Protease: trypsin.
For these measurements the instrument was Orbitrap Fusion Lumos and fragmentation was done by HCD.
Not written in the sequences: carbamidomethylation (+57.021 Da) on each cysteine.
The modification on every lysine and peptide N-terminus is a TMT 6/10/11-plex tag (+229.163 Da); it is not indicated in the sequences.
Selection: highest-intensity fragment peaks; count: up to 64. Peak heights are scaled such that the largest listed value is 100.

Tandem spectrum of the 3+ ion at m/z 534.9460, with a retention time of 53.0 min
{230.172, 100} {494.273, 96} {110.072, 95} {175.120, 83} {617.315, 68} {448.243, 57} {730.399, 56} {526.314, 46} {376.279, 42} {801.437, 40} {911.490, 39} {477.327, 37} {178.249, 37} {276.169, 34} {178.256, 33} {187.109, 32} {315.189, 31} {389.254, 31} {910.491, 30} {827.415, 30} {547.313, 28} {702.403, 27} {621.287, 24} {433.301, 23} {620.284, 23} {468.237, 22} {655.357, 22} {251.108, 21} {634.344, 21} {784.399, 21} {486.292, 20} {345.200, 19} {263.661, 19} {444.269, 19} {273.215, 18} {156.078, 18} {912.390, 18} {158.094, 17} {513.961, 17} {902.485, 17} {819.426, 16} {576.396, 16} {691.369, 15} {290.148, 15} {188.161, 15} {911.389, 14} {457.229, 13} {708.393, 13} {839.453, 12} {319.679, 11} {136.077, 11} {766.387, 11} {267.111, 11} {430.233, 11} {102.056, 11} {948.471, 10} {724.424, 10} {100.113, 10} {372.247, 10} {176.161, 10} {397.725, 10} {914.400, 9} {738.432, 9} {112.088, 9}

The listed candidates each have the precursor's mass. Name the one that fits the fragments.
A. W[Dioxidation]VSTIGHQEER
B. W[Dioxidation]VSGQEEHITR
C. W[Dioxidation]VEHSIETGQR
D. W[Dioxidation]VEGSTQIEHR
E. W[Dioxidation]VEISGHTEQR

W[Dioxidation]VSGQEEHITR, listed as B.

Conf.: probable, 90%
Fragment matches: 102.056 imm(E) | 110.072 imm(H) | 112.088 imm(R-NH3) | 158.094 y(1)-NH3+ | 175.120 y(1)+ | 230.172 tag ion | 263.661 y(4)++ | 276.169 y(2)+ | 389.254 y(3)+ | 448.243 b(1)+ | 526.314 y(4)+ | 547.313 b(2)+ | 634.344 b(3)+ | 655.357 y(5)+ | 691.369 b(4)+ | 766.387 y(6)-H2O+ | 784.399 y(6)+ | 819.426 b(5)+ | 948.471 b(6)+